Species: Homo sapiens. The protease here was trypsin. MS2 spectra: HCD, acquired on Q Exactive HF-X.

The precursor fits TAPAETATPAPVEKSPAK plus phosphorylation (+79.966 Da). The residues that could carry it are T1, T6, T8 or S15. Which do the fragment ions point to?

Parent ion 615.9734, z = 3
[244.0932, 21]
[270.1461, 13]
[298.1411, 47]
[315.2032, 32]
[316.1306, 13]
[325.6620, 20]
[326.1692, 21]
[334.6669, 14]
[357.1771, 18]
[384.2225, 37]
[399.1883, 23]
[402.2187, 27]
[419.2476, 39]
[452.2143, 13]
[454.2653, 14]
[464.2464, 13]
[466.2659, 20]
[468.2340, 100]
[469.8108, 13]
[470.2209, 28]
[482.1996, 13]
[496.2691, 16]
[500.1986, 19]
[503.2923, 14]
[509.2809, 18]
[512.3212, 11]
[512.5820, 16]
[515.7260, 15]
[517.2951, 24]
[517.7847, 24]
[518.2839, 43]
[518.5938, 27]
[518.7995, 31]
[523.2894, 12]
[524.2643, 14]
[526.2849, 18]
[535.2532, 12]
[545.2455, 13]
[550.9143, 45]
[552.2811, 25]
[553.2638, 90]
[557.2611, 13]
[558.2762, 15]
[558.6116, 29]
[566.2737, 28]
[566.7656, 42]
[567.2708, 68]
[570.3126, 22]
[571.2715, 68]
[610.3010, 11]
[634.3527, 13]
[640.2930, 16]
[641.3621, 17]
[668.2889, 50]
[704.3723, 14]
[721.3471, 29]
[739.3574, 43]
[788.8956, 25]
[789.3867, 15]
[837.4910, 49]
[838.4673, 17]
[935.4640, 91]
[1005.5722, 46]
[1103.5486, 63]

S15 fits y8 2+ at 468.2340, y8 at 935.4640 and y10 at 1103.5486; the alternative, T8, fails to. y8 2+ at 468.2340, b6 at 571.2715 and y8 at 935.4640 can be explained by S15 but not by T6. S15 fits y8 2+ at 468.2340, b6 at 571.2715 and y8 at 935.4640; the alternative, T1, fails to. Site: S15. Peptide: TAPAETATPAPVEKS[+79.9663]PAK.

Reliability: high, 99%
Explained peaks: 468.2340 y8 2+, 935.4640 y8, 553.2638 b6-H2O, 571.2715 b6, 1103.5486 y10, 837.4910 y8-H3PO4, 298.1411 int(PAE), 1005.5722 y10-H3PO4, 419.2476 y8-H3PO4 2+, 384.2225 y4-H3PO4, 315.2032 y3, 558.6116 y16 3+, 470.2209 b5, 552.2811 y10 2+, 788.8956 y15 2+, 399.1883 int(PAET), 326.1692 int(PVE), 641.3621 y6-H3PO4, 503.2923 y10-H3PO4 2+, 704.3723 y14-H3PO4 2+, 454.2653 int(PVEK), 452.2143 b5-H2O, 270.1461 b3, 482.1996 y4, 610.3010 y5, 512.3212 y5-H3PO4